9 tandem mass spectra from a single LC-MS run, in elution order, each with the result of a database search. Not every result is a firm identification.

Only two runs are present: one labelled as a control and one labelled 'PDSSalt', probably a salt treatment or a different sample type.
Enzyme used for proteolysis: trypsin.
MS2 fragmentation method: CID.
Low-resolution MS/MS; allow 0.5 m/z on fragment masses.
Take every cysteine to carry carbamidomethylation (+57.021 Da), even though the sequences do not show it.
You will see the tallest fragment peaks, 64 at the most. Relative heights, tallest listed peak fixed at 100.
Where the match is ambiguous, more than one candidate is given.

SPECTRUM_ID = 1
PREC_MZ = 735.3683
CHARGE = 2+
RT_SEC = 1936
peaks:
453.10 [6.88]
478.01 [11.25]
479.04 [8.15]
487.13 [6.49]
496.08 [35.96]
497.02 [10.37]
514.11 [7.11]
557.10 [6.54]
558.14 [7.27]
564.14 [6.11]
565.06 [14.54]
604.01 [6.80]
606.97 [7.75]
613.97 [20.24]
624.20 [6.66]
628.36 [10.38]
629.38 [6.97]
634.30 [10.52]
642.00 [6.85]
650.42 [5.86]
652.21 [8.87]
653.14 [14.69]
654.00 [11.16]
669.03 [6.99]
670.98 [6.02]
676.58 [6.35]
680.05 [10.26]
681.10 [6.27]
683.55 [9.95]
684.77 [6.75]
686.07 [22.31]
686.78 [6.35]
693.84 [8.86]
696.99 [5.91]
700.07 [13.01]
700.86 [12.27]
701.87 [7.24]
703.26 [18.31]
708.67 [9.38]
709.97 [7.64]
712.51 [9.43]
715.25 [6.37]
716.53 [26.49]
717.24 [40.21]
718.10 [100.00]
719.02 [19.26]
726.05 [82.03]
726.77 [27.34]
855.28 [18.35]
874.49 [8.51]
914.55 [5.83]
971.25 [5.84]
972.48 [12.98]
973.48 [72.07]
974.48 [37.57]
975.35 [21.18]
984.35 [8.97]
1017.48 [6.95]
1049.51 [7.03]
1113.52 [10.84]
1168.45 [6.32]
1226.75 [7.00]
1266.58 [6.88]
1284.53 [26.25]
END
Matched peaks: 628.36 [y6+], 855.28 [y8+ +NL], 984.35 [y9+ +E], 1113.52 [y10+ +E], 1049.51 [b9+], 613.97 [y11++ or b5+], 726.05 [precursor-H2O++]
Potential peptides: {"EIIEENLAHGSEK as its M+1 isotope": "65%"}
Precursor neutral mass: 1468.722 Da (M+1 peak)

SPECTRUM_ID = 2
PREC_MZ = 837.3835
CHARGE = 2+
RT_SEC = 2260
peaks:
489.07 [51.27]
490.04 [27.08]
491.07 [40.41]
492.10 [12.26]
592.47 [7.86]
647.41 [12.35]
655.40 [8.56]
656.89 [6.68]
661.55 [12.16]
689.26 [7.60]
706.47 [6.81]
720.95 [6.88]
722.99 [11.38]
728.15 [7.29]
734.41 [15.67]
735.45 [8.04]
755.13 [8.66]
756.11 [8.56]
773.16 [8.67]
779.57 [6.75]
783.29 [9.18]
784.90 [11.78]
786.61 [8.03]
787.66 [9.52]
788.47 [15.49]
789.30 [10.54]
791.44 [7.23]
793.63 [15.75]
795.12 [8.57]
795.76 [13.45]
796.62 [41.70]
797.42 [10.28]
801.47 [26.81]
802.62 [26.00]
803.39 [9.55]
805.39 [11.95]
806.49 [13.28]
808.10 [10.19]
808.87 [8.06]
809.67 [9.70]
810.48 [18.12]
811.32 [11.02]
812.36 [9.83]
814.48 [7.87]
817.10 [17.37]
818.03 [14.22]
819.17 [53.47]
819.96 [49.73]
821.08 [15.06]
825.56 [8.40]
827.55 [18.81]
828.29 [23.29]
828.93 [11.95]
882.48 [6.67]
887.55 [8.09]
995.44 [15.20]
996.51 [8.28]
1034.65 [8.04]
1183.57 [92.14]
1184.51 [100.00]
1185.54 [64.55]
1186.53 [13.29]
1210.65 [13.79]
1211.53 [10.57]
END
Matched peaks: 647.41 [y6+], 734.41 [y7+ +S], 995.44 [y9+ +CT], 1210.65 [y11+ +NT], 735.45 [y7+ isotope], 996.51 [y9+ isotope], 1211.53 [y11+ isotope]
Potential peptides: {"YGIENTCTSGNTLSR as its M+1 isotope": "60%"}
Precursor neutral mass: 1672.752 Da (M+1 peak)

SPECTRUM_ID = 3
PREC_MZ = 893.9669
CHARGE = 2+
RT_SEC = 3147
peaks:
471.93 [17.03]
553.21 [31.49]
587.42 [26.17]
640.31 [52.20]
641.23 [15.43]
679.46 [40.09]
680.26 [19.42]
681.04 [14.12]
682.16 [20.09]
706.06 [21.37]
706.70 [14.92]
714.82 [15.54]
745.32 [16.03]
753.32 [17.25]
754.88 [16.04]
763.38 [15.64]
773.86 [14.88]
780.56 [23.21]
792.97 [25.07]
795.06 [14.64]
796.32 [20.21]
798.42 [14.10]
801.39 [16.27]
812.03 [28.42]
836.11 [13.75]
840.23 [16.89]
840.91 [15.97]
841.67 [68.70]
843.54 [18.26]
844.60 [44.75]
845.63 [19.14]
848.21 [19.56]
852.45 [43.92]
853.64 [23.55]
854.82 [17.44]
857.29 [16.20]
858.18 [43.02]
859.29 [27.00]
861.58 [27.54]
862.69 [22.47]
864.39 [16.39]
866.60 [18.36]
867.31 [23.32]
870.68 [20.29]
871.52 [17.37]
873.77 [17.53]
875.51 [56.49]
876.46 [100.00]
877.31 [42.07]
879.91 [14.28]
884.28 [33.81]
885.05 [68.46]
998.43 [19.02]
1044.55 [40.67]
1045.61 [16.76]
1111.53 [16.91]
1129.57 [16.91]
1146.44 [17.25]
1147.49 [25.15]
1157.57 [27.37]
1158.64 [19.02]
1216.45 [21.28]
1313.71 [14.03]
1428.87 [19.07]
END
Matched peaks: 587.42 [y5+], 1044.55 [y9+], 1157.57 [y10+ +I], 1313.71 [y12+ +GV], 1428.87 [y13+ +N(deam)], 792.97 [y15++ +GV], 843.54 [y16++ +T], 844.60 [b9+], 885.05 [precursor-H2O++], 845.63 [b9+ isotope], 1045.61 [y9+ isotope], 1158.64 [y10+ isotope]
Potential peptides: {"TTGVN(deam)GVITDQIQQGVR": "95%"}
Modifications: deamidation on N5
Elemental formula: C74H127N23O28
Monoisotopic mass: 1785.9221 Da
Cleavages seen: 8 of 16
Precursor neutral mass: 1785.919 Da

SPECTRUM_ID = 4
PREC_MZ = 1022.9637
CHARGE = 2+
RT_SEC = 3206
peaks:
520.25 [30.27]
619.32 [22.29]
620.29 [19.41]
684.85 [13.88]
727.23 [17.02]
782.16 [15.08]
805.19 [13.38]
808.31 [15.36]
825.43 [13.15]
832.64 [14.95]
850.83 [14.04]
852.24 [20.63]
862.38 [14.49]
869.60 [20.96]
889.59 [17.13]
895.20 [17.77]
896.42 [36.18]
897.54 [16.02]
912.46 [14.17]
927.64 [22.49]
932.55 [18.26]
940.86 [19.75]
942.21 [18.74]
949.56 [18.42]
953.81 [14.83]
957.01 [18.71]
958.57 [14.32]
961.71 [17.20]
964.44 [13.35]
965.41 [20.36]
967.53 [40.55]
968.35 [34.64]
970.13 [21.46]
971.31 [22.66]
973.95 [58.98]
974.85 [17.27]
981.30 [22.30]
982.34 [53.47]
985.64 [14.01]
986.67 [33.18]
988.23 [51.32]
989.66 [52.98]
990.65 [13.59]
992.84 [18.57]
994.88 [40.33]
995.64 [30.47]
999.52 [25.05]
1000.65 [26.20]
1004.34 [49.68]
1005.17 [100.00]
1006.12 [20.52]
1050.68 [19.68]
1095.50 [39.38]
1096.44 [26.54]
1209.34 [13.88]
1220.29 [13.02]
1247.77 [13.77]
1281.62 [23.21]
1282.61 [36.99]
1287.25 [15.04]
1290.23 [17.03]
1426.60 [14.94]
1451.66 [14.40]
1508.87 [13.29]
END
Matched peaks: 520.25 [y5+], 619.32 [y6+ +V], 896.42 [y8+ +NY], 967.53 [y9+ +A], 1095.50 [y10+ +Q], 1281.62 [y11+ +W], 1451.66 [y13+ +GL], 949.56 [b9+], 897.54 [y8+ isotope], 1096.44 [y10+ isotope]
Potential peptides: {"TSTSSEGLWQANYVACGGR as its M+1 isotope": "90%"}
Modifications: only the fixed ones
Elemental formula: C85H130N26O31S
Monoisotopic mass: 2042.9116 Da
Cleavages seen: 7 of 18
Precursor neutral mass: 2043.913 Da (M+1 peak)

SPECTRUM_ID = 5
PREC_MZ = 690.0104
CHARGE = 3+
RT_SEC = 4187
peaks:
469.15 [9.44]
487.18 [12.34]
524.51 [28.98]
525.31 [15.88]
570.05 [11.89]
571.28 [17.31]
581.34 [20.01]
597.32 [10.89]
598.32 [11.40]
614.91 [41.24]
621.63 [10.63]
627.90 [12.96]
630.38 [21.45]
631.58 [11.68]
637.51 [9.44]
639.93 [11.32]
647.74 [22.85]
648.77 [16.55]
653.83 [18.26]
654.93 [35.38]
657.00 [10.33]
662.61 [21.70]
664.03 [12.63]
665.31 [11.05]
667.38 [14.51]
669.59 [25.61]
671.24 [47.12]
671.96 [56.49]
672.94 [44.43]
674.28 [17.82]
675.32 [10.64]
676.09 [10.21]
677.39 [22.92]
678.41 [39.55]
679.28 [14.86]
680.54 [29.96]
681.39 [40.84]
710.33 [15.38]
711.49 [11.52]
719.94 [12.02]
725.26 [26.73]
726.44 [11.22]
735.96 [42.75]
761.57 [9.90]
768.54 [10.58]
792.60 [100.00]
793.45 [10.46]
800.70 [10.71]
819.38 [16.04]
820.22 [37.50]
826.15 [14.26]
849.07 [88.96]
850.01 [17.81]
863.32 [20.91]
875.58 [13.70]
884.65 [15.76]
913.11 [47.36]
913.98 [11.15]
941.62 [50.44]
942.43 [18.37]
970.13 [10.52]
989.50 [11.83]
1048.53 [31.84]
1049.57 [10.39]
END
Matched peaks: 630.38 [y6+], 571.28 [y10++], 614.91 [y11++ +S], 671.24 [y12++ +L], 735.96 [y13++ +E], 792.60 [y14++ +L], 849.07 [y15++ +L], 884.65 [y16++ +A], 913.11 [y17++ +G], 941.62 [y18++ +G], 598.32 [b6+], 719.94 [b13++], 662.61 [b12++ or y12-H2O++], 631.58 [y6+ isotope]
Potential peptides: {"WGGALLELSQMHN(deam)GPESLK": "75%", "WGGALLELSQ(deam)MHNGPESLK": "10%"}
Precursor neutral mass: 2067.009 Da

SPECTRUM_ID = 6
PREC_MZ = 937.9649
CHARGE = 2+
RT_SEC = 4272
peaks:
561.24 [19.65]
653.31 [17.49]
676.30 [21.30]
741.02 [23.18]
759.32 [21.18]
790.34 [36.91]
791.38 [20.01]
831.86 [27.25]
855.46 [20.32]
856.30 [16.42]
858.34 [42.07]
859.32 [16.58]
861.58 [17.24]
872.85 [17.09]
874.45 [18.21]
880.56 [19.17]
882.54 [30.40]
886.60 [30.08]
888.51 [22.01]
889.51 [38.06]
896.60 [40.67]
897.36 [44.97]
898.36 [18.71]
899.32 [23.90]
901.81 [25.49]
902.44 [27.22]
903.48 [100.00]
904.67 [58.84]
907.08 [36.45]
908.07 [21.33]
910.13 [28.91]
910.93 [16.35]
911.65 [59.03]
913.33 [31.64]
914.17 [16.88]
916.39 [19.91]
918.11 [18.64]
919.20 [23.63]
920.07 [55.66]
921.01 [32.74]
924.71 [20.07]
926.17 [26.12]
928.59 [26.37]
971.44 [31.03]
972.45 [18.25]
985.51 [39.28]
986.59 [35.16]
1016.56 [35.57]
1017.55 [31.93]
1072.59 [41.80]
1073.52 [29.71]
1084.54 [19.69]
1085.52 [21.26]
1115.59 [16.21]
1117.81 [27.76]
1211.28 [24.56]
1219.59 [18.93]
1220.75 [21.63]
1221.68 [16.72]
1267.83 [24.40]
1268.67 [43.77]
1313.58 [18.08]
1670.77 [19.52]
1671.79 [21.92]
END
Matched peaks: 888.51 [y8+], 985.51 [y9+ +P], 1072.59 [y10+ +S], 889.51 [b8+], 1085.52 [b10+ +PV], 928.59 [precursor-H2O++], 1073.52 [y10+ isotope]
Potential peptides: {"VEDESELSPVAMAVLER as its M+1 isotope": "45%"}
Precursor neutral mass: 1873.915 Da (M+1 peak)

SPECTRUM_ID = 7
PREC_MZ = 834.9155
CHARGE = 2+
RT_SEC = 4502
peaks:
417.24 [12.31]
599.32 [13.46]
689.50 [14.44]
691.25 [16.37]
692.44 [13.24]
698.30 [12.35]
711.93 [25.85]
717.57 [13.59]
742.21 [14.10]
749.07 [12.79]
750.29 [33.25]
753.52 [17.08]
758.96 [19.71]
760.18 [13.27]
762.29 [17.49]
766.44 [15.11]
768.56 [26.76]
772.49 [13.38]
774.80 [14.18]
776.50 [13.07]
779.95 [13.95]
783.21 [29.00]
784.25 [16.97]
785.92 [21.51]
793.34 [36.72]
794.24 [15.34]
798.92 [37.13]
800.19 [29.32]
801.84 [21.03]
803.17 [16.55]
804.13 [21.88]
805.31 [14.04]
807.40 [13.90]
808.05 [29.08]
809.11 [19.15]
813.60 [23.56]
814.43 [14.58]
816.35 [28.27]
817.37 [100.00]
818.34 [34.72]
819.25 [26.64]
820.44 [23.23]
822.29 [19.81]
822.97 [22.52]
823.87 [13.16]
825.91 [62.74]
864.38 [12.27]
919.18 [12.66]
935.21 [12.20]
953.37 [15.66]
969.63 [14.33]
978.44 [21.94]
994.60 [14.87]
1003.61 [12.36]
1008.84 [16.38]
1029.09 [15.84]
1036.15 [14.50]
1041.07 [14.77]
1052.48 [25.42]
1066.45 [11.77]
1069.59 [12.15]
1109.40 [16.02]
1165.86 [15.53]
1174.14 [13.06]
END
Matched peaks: no assignments
Potential peptides: no peptide assigned
Precursor neutral mass: 1667.816 Da

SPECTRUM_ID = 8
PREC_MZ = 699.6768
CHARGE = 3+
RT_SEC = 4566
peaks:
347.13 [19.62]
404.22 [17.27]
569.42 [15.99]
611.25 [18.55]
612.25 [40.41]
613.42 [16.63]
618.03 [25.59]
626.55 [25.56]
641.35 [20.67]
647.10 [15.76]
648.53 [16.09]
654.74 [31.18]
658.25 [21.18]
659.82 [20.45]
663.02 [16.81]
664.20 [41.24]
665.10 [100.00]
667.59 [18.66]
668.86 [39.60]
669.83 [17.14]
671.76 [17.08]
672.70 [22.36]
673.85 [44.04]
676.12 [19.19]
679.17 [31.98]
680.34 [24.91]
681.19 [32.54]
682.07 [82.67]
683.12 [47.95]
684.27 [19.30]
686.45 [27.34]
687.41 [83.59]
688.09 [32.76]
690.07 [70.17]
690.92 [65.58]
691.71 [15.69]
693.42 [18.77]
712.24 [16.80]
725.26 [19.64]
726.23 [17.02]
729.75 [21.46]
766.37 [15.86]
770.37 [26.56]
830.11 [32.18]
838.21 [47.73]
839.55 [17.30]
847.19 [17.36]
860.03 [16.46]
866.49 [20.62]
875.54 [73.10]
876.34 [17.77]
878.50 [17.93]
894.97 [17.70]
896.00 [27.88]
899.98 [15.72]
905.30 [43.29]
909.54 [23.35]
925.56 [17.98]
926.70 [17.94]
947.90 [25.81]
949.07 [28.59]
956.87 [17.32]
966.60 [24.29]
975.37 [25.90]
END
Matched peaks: 347.13 [y3+ +SIK], 404.22 [y4+ +G], 665.10 [y13++], 766.37 [y15++ +SD], 838.21 [b8+], 611.25 [b12++], 975.37 [b19++], 875.54 [y8+ or b17++], 693.42 [precursor-H2O+++]
Potential peptides: {"GQESYSDAANVVEQTIGSIK as its M+1 isotope": "70%"}
Precursor neutral mass: 2096.009 Da (M+1 peak)

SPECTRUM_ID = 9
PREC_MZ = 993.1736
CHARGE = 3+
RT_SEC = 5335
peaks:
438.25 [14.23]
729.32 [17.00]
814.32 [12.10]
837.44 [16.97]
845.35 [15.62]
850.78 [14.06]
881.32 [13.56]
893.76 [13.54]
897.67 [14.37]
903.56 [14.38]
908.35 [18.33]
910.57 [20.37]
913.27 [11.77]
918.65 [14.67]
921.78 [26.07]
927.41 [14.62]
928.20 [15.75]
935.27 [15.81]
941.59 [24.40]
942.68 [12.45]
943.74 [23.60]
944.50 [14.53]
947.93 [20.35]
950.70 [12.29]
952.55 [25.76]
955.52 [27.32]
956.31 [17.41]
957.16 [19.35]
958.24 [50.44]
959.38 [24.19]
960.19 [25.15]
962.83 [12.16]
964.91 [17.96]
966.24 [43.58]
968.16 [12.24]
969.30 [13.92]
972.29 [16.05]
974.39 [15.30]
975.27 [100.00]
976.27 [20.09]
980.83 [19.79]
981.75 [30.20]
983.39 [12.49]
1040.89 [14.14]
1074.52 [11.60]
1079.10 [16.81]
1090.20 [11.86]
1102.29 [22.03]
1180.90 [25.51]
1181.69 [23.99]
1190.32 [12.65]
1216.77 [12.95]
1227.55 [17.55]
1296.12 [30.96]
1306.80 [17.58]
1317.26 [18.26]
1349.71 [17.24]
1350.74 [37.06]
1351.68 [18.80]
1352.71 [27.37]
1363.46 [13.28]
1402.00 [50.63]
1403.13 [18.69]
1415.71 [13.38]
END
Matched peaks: 955.52 [y16++], 1040.89 [y18++ +AV], 1216.77 [y22++], 1317.26 [y24++ +NS], 1074.52 [b20++], 1296.12 [b24++], 1402.00 [b26++ +LV], 1350.74 [b14-H2O+], 1351.68 [b14-H2O+ isotope]
Potential peptides: {"DDINSAPALAVEATYINQNFSQQVLVR as its M+1 isotope": "65%"}
Precursor neutral mass: 2976.499 Da (M+1 peak)